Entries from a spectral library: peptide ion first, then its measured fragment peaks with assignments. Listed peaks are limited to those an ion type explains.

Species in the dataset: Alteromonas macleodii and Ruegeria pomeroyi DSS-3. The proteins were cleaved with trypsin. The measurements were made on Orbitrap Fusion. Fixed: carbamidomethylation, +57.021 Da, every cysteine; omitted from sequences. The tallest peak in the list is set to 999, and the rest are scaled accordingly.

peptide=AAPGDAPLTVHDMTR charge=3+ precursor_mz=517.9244
175.1188	450	y1
244.0925	126	int. GDA
270.1081	672	int. PGD
294.1811	157	int. PLT-H2O
312.1909	163	int. PLT
330.1497	515	y5²⁺
341.1451	423	int. APGD
407.2070	427	y3
430.2074	160	y7²⁺
438.1959	95	int. PGDAP
470.5662	347	y13³⁺
522.2338	541	y4
526.2717	150	y9-H2O²⁺
535.2767	646	y9²⁺
570.7951	178	y10²⁺
656.8186	219	y12²⁺
659.2921	871	y5
675.3409	999	b8-H2O
758.3597	385	y6
859.4083	621	y7
972.4910	236	y8
1069.5454	396	y9
Estimated probability: 99%

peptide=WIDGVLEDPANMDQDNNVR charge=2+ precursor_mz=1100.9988
159.0914	264	W immonium
175.1188	96	y1
243.1329	42	int. LE
270.1814	37	int. GVL
272.1246	228	int. DGV
272.1751	362	a2
274.1866	39	y2
286.1386	47	int. IDG
300.1702	122	b2
358.1602	63	int. LED
385.2072	121	int. IDGV
388.2302	30	y3
415.1961	68	b3
472.2184	93	b4
502.2718	233	y4
529.2090	32	int. PANMD
543.2919	147	a5
571.2877	135	b5
617.2996	48	y5
728.3328	43	y6-NH3
745.3563	249	y6
860.3821	106	y7
928.4360	32	b8
991.4229	78	y8
1105.4644	76	y9
1176.4983	62	y10
1255.5468	32	y11-H2O
1256.5273	70	y11-NH3
1273.5570	999	y11
1388.5824	237	y12
1499.6143	35	y13-H2O
1500.6090	53	y13-NH3
1517.6230	180	y13
1613.6859	25	y14-NH3
1630.7119	259	y14
1786.8025	42	y16
1901.8250	57	y17
1902.8165	77	y17 iso1
Estimated probability: 99%

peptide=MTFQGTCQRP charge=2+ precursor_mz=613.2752
205.1003	235	a2
215.0847	259	b2-H2O
221.1283	155	int. TF-CO
231.1132	40	int. TF-H2O
233.0950	197	b2
249.1227	67	int. TF
272.1713	92	y2
276.1340	182	int. FQ
289.0944	34	int. CQ
362.1528	152	b3-H2O
377.1797	30	int. TFQ
400.2267	65	y3
414.6925	97	y7-H2O²⁺
423.6976	30	y7²⁺
560.2601	133	y4
661.3076	133	y5
700.3182	63	y6-H2O
701.3092	38	y6-NH3
718.3287	999	y6
828.3747	54	y7-H2O
829.3628	220	y7-NH3
846.3877	379	y7
993.4564	339	y8
1094.5011	92	y9
Estimated probability: 99%

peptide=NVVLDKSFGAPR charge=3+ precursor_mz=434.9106
158.0921	25	y1-NH3
169.0970	237	int. AP
175.1187	80	y1
185.1647	255	int. VL-CO
186.1235	999	a2
201.1230	29	int. LD-CO
207.1125	45	int. SF-CO
213.1595	74	int. VL
214.1183	221	b2
226.1183	211	int. GAP
229.1173	31	int. LD
235.1070	18	int. SF
244.1289	192	int. DK
255.1447	240	y2-NH3
272.1714	136	y2
292.1285	36	int. SFG
313.1500	26	int. DKS-H2O
313.1867	42	b3
326.1820	18	y3-NH3
328.1870	32	int. VLD
331.1603	30	int. DKS
343.2083	53	y3
357.2127	33	int. LDK
373.2065	27	y7-NH3²⁺
381.7158	159	y7²⁺
400.2296	423	y4
430.2241	34	y8-H2O²⁺
439.2296	135	y8²⁺
444.2462	38	int. LDKS
486.7668	37	y9-H2O²⁺
495.7714	187	y9²⁺
545.3059	129	y10²⁺
547.2980	406	y5
616.3194	54	y6-H2O
634.3297	822	y6
762.4243	223	y7
859.4401	25	y8-H2O
877.4510	366	y8
990.5345	51	y9
Estimated probability: 99%